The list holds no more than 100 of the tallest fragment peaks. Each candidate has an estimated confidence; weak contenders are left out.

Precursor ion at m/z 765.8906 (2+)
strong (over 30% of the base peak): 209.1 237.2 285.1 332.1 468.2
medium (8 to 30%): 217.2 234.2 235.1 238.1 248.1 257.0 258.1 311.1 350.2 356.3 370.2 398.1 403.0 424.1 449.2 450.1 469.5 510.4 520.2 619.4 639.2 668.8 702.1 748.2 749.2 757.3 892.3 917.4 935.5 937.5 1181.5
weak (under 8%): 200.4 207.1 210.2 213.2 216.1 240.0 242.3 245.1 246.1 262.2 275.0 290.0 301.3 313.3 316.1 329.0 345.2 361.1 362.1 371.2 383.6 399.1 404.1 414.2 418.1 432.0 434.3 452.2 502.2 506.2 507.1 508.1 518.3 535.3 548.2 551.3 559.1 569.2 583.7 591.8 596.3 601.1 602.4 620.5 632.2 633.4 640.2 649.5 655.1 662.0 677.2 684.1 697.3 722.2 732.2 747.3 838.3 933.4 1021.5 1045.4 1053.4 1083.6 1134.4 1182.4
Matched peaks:
- y2 +TK, 248.1
- y4 +SN, 449.2
- y5 +A, 520.2
- y9, 1021.5
- y10 +C(cam), 1181.5
- b2 +HV, 237.2
- b3 +L, 350.2
- b5 +C(cam)E, 639.2
- y3-NH3, 345.2
- b3-H2O, 332.1
- a2, 209.1
- b5 M+1, 640.2
- y10 M+1, 1182.4
Possible identities:
1. HVLC(cam)EKPFASNTK (very strong)
Modified residues: carbamidomethylation on C4
Chemical formula: C67H107N19O20S
Precursor error: +0.4 ppm
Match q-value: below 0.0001
Source protein: scyllo-inositol 2-dehydrogenase (NADP(+)) IolU (iolU, O05265)
Measured neutral mass: 1529.767 Da
Order taken from the database: H1-V2, K6-F8, S10-N11, T12-K13

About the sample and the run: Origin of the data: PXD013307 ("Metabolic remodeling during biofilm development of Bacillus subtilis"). Sample source (organism): Bacillus subtilis subsp. subtilis NCIB 3610 = ATCC 6051 = DSM 10. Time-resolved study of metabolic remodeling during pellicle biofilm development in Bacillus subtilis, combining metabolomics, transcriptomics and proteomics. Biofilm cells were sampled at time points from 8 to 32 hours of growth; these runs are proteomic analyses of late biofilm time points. Sample details: strain: NCIB 3610; material: pellicle biofilm cells; time: 28 h. Digest: trypsin. Precursors were fragmented using HCD. MS2 resolution: low (0.5 m/z tolerance).